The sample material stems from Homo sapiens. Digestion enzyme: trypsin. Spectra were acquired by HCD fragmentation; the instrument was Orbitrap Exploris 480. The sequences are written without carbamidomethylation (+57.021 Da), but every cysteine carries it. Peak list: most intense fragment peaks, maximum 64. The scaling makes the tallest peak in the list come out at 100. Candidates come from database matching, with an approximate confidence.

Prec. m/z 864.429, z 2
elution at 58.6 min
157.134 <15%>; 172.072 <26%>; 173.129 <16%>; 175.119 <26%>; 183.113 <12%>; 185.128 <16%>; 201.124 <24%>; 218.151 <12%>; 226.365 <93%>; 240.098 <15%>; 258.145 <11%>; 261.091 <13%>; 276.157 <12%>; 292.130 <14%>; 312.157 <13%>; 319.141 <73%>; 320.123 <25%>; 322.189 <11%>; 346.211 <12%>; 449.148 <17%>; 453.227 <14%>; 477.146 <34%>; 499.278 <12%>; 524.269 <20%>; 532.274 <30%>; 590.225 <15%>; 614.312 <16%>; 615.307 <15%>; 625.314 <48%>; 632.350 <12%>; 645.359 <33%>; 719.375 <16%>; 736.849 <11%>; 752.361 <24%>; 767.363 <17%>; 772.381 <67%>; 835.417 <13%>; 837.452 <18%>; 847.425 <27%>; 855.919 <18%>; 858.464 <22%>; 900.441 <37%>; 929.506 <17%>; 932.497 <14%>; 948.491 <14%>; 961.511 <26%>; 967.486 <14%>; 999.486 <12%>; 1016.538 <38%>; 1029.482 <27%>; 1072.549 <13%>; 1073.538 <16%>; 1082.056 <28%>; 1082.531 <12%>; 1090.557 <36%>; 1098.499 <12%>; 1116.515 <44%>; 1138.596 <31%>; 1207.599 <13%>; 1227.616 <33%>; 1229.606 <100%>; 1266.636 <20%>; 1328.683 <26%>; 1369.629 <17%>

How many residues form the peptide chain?
Its length is 15 residues.

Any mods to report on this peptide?
No reportable modification.

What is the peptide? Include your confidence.
ALANMHESLEWLASR
Match probability: 0.99

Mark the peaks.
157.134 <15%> [a2]; 172.072 <26%> [n/a]; 173.129 <16%> [n/a]; 175.119 <26%> [y1]; 183.113 <12%> [n/a]; 185.128 <16%> [b2]; 201.124 <24%> [n/a]; 218.151 <12%> [n/a]; 226.365 <93%> [n/a]; 240.098 <15%> [n/a]; 258.145 <11%> [n/a]; 261.091 <13%> [n/a]; 276.157 <12%> [n/a]; 292.130 <14%> [n/a]; 312.157 <13%> [n/a]; 319.141 <73%> [n/a]; 320.123 <25%> [n/a]; 322.189 <11%> [n/a]; 346.211 <12%> [n/a]; 449.148 <17%> [n/a]; 453.227 <14%> [n/a]; 477.146 <34%> [n/a]; 499.278 <12%> [n/a]; 524.269 <20%> [n/a]; 532.274 <30%> [n/a]; 590.225 <15%> [n/a]; 614.312 <16%> [y10^2]; 615.307 <15%> [n/a]; 625.314 <48%> [n/a]; 632.350 <12%> [y5]; 645.359 <33%> [n/a]; 719.375 <16%> [n/a]; 736.849 <11%> [y12^2]; 752.361 <24%> [n/a]; 767.363 <17%> [b7]; 772.381 <67%> [y13^2]; 835.417 <13%> [n/a]; 837.452 <18%> [n/a]; 847.425 <27%> [n/a]; 855.919 <18%> [prec-NH3^2]; 858.464 <22%> [n/a]; 900.441 <37%> [n/a]; 929.506 <17%> [n/a]; 932.497 <14%> [n/a]; 948.491 <14%> [n/a]; 961.511 <26%> [y8]; 967.486 <14%> [n/a]; 999.486 <12%> [n/a]; 1016.538 <38%> [n/a]; 1029.482 <27%> [n/a]; 1072.549 <13%> [y9-H2O]; 1073.538 <16%> [y9-NH3]; 1082.056 <28%> [n/a]; 1082.531 <12%> [n/a]; 1090.557 <36%> [y9]; 1098.499 <12%> [n/a]; 1116.515 <44%> [n/a]; 1138.596 <31%> [n/a]; 1207.599 <13%> [n/a]; 1227.616 <33%> [y10]; 1229.606 <100%> [n/a]; 1266.636 <20%> [n/a]; 1328.683 <26%> [n/a]; 1369.629 <17%> [n/a]

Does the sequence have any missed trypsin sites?
Zero.

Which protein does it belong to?
Exocyst complex component 4 (EXOC4, Q96A65), residues 709 to 723.

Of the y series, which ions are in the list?
y1, y5, y8, y9, y10, y12 and y13.